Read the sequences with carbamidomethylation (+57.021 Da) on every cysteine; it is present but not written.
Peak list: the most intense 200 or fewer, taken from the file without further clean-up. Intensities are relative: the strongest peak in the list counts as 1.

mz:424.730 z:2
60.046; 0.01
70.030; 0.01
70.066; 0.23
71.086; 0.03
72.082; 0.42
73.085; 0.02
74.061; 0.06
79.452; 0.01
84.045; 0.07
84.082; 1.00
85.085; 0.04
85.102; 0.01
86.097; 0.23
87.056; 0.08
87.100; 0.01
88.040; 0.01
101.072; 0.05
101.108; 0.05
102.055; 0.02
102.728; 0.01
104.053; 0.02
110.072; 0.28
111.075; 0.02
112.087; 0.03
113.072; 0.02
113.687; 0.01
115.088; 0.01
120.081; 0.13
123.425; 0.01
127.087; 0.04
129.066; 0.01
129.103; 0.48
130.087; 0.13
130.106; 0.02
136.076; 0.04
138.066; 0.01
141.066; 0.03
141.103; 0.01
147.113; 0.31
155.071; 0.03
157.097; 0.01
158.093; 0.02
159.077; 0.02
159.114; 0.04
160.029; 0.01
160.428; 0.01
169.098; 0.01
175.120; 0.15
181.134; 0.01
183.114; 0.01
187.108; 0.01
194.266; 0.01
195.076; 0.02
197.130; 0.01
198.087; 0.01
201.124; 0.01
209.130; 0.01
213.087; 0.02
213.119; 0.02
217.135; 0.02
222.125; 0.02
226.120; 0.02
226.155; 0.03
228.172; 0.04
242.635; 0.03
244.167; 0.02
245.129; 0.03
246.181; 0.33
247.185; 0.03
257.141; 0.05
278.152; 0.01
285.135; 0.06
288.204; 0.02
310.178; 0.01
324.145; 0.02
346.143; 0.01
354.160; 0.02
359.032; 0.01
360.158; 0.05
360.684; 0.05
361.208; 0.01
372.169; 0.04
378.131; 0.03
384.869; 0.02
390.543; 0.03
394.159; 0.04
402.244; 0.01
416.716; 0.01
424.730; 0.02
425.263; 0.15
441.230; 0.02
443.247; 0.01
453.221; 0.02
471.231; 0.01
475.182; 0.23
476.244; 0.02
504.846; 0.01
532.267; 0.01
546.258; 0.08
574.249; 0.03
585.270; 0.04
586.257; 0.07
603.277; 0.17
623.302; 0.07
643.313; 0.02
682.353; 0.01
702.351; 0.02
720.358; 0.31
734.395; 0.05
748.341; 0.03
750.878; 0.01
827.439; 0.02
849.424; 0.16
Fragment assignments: 147.11: y1; 246.18: y2; 361.21: y3; 476.24: y4; 623.30: y5; 720.36: y6; 360.68: y6 2+; 226.16: b2; 603.28: b5; 702.35: b6; 129.10: y1-H2O; 130.09: y1-NH3; 228.17: y2-H2O; 209.13: b2-NH3; 471.23: b4-NH3; 585.27: b5-H2O; 586.26: b5-NH3; 101.11: a1; 424.73: precursor 2+; 360.16: PFD internal; 378.13: FDD internal; 475.18: PFDD internal; 574.25: PFDDV internal; 70.07: immonium P; 72.08: immonium V; 84.08: immonium K-NH3; 88.04: immonium D; 120.08: immonium F; 73.09: immonium V isotope; 85.09: immonium K-NH3 isotope; 130.11: y1-H2O isotope; 247.19: y2 isotope
Interpretation: KPFDDVK (secure)
PTMs: none
Chemical formula: C39H61N9O12
Theoretical neutral mass: 847.4440 Da
Explained intensity: 62%
Backbone bonds with an ion: 6 of 6
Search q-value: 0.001
Measured neutral mass: 847.445 Da
Order not fixed by the main ion series: none

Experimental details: Source organism: Enterobacter cloacae. Sample details: strain: ATCC 23355; material: cell lysate; extract: streptavidin enrichment of click-labelled proteins. The proteins underwent trypsin digestion. Acquired on Q Exactive Plus. Multiply charged fragments may be listed at their singly charged m/z, since the data were charge-deconvoluted.